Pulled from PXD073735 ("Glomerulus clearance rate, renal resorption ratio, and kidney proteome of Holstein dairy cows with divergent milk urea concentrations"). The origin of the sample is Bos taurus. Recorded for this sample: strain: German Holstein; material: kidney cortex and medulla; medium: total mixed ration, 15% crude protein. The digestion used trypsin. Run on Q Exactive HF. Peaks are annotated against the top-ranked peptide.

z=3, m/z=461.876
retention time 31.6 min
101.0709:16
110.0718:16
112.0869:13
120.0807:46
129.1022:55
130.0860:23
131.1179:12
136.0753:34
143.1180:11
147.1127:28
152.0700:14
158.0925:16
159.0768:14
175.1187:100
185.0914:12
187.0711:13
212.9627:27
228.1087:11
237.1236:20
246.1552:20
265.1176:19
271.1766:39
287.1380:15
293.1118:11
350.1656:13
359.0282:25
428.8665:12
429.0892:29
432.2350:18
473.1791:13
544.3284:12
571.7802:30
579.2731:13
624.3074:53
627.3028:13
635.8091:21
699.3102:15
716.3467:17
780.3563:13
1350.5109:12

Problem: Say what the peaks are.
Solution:
  101.0709 a1
  112.0869 imm R-NH3
  158.0925 y1-NH3
  175.1187 y1
  246.1552 y2
  287.1380 b3
  432.2350 y3
  473.1791 b5-H2O
  579.2731 y4
  716.3467 y6-CH4SO
  780.3563 y6

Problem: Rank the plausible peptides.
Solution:
- QTGM[Oxidation]GISNM[Oxidation]WAR (prob. 99%)

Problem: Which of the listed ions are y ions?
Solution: y1, y2, y3, y4 and y6.

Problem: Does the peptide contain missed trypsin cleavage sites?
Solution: Missed sites: 0.